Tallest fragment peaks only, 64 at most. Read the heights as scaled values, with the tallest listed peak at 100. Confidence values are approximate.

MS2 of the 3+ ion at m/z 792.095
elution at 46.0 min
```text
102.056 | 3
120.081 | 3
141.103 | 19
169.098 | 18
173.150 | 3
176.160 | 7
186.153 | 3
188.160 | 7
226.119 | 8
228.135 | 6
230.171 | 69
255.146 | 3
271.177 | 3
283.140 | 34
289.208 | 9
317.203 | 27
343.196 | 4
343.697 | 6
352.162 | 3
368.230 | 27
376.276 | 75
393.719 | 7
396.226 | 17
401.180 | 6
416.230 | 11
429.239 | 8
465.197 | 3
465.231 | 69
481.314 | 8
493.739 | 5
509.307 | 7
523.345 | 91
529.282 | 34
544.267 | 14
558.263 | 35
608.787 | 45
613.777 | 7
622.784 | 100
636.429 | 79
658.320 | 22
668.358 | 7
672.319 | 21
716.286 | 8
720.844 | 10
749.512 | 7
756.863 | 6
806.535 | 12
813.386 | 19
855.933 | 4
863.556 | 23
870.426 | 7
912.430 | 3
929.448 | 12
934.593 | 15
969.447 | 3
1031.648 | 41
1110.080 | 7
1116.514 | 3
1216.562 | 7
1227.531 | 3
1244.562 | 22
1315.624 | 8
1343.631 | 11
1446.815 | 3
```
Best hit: (tmt)-SPDREDGEEVPAGGILFK(tmt) (prob. 0.99)
Elemental formula: C99[13C]8H170N24[15N]2O34
Backbone bonds with an ion: 15 of 17
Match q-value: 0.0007
Organism: Mus musculus
Measured neutral mass: 2373.263 Da
Explained peaks:
- y1 +K(tmt), 376.28
- y2 +F, 523.35
- y3 +L, 636.43
- y4 +I, 749.51
- y5 +G, 806.54
- y6 +G, 863.56
- y7 +A, 934.59
- y8 +P, 1031.65
- b1 +(tmt)-S, 317.20
- b3 +PD, 529.28
- b4(2+) +R, 343.20
- b6 +ED, 929.45
- b6(2+), 465.23
- b7(2+) +G, 493.74
- b8(2+) +E, 558.26
- b9 +E, 1244.56
- b9(2+), 622.78
- b10 +V, 1343.63
- b10(2+), 672.32
- b11(2+) +P, 720.84
- b14(2+) +AGG, 813.39
- b4-NH3, 668.36
- b6-NH3, 912.43
- b7-NH3, 969.45
- b9-NH3, 1227.53
- b9-H2O(2+), 613.78
- a1, 289.21
- a9, 1216.56
- internal PA-CO, 141.10
- internal PA, 169.10
- internal PAG, 226.12
- internal GGI, 228.14
- internal PAGG, 283.14
- internal PAGGI, 396.23
- internal DRE, 401.18
- internal PAGGIL, 509.31
- E immonium, 102.06
- F immonium, 120.08
- intact tag, 230.17

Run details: This one is from Mus musculus. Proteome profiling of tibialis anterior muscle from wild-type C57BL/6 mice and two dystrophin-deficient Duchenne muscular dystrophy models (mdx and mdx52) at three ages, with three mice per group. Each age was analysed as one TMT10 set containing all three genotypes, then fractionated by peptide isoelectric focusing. Sample details: strain: C57BL/6 background; material: tibialis anterior muscle; health: mixed: healthy and Duchenne muscular dystrophy models; time: 80 weeks of age; multiplexed genotypes: wild type, mdx, mdx52 (3 mice each); fraction: IEF fraction 27. The peptides come from proteins digested with trypsin. Acquisition: HCD on Q Exactive.